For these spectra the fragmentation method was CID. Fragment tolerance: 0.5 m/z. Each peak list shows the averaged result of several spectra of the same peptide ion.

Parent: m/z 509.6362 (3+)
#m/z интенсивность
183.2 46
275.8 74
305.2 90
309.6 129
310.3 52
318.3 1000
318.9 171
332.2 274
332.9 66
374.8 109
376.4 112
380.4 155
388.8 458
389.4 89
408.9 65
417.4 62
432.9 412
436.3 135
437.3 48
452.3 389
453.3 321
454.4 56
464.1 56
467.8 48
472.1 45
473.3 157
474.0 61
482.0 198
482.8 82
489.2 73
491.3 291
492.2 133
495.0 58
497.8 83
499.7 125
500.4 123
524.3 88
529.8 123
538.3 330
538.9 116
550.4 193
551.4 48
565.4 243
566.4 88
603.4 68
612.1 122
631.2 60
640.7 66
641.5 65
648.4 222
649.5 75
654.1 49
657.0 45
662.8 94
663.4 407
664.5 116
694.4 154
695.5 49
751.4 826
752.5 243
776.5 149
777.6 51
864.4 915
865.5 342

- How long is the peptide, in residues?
  Residue count: 14.

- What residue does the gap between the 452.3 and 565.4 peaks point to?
  Measured gap 113.1 versus residue mass 113.1: a match to leucine or isoleucine (L/I).

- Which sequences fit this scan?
  KPLNPILGELFTGK, very high, 99%

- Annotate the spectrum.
  305.2 y3, 452.3 y4, 565.4 y5, 694.4 y6, 751.4 y7, 376.4 y7++, 864.4 y8, 432.9 y8++, 550.4 b5, 275.8 b5++, 663.4 b6, 332.2 b6++, 776.5 b7, 388.8 b7++, 417.4 b8++, 482.0 b9++, 612.1 b11++, 436.3 b4-NH3, 538.3 b10++ or y10++, 437.3 b4-NH3 isotope, 551.4 b5 isotope, 566.4 y5 isotope, 664.5 b6 isotope, 695.5 y6 isotope, 752.5 y7 isotope, 777.6 b7 isotope, 865.5 y8 isotope

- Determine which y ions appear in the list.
  y3, y4, y5, y6, y7 and y8.

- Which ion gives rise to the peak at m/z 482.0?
  m/z 482.0 is identified as b9++, representing the first 9 residues (KPLNPILGE), charge 2+.

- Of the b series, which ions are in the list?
  b5, b6, b7, b8, b9 and b11.